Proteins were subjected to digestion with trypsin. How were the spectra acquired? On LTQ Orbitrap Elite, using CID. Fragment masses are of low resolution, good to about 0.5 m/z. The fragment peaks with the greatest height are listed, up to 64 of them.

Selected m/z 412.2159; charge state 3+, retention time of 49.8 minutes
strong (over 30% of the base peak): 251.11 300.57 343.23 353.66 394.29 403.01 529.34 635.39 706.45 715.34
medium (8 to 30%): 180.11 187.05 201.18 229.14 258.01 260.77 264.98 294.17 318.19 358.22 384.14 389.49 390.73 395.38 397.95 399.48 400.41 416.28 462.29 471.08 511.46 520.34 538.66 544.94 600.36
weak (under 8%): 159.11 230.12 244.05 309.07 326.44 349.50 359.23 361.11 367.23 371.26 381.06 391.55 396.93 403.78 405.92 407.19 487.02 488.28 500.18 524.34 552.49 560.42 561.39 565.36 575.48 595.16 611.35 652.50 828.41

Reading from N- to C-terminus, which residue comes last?
The residue is lysine (K).

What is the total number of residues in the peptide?
Length: 11 residues.

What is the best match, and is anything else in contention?
SAQELADIIM(ox)K, near certain

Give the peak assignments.
529.34 [b(5)], 635.39 [y(5)], 715.34 [b(7)], 706.45 [y(6)], 353.66 [y(6)++], 300.57 [b(6)++], 520.34 [y(4)], 318.19 [y(5)++], 600.36 [b(6)], 260.77 [y(4)++], 294.17 [y(2)], 358.22 [b(7)++], 544.94 [b(10)++], 416.28 [b(4)], 462.29 [b(9)-H2O++], 407.19 [y(3)], 828.41 [b(8)], 159.11 [b(2)]

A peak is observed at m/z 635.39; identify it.
The peak at m/z 635.39 comes from y(5), that is, the last 5 residues (DIIMK), charge 1+.